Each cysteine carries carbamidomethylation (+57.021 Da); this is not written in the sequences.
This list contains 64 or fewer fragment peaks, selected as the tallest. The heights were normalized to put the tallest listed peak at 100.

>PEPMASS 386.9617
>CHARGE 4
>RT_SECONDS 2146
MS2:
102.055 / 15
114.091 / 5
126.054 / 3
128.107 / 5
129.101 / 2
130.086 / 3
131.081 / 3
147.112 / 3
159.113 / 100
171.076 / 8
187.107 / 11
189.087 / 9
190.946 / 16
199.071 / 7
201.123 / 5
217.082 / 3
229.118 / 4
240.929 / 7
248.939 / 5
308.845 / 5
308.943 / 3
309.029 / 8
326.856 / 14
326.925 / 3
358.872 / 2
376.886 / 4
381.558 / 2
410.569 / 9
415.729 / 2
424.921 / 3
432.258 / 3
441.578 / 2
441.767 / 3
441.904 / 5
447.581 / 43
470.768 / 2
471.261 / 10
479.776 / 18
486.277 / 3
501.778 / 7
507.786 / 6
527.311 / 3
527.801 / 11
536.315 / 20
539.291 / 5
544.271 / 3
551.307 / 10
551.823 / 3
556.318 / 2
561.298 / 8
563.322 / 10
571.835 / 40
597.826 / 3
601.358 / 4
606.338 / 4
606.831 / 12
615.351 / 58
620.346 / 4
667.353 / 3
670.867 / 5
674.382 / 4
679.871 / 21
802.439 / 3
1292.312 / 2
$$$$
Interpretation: SVESALRQLEREK
How sure: 0.90
Modified residues: none
Calculated mass: 1543.8318 Da
Precursor mass error: -9.1 ppm
Cleavages seen: 10 of 12
Protein match: Rho-associated protein kinase 2 (ROCK2, O75116)
Taxon: Homo sapiens
Ion assignments: 147.11: y1+, 432.26: y3+, 561.30: y4+, 674.38: y5+, 802.44: y6+, 479.78: y7++, 536.32: y8++, 571.84: y9++, 381.56: y9+++, 615.35: y10++, 410.57: y10+++, 679.87: y11++, 187.11: b2+, 129.10: y1-H2O+, 130.09: y1-NH3+, 544.27: y4-NH3+, 470.77: y7-H2O++, 471.26: y7-NH3++, 527.31: y8-H2O++, 527.80: y8-NH3++, 563.32: y9-NH3++, 606.83: y10-NH3++, 670.87: y11-H2O++, 159.11: a2+, 189.09: int ES-CO, 199.07: int ES-H2O, 201.12: int VE-CO, 217.08: int ES, 229.12: int VE, 102.06: Imm-E

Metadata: The sample material stems from Homo sapiens. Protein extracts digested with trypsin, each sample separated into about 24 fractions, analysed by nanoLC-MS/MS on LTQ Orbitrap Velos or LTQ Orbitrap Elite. For digestion, trypsin was used. For these spectra the fragmentation method was HCD.